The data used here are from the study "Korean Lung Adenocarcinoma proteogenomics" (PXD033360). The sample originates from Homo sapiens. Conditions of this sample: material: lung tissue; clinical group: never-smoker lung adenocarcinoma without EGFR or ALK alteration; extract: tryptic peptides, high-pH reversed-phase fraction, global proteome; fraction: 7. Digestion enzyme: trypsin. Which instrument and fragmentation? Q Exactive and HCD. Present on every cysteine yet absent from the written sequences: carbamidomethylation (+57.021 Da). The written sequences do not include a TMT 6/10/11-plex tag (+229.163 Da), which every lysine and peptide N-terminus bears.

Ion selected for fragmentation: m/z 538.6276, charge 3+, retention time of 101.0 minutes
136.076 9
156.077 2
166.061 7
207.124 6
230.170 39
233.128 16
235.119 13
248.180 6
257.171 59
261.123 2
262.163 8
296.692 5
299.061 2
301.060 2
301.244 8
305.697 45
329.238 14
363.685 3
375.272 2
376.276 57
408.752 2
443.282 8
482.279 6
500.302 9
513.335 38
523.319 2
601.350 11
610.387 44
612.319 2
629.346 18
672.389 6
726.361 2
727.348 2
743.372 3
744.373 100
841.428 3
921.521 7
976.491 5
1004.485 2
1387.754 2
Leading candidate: VNGEDPYPHK (secure, 99%)
Matched intensity: 89% | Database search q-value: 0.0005 | Residues the ladder does not order: none
Fragment matches: 376.276 y1 | 513.335 y2 | 257.171 y2++ | 610.387 y3 | 305.697 y3++ | 329.238 b1 | 443.282 b2 | 500.302 b3 | 629.346 b4 | 744.373 b5 | 841.428 b6 | 1004.485 b7 | 612.319 b4-NH3 | 726.361 b5-H2O | 727.348 b5-NH3 | 301.244 a1 | 601.350 a4 | 976.491 a7 | 207.124 internal PH-CO | 233.128 internal PY-CO | 235.119 internal PH | 261.123 internal PY | 136.076 imm Y | 230.170 whole tag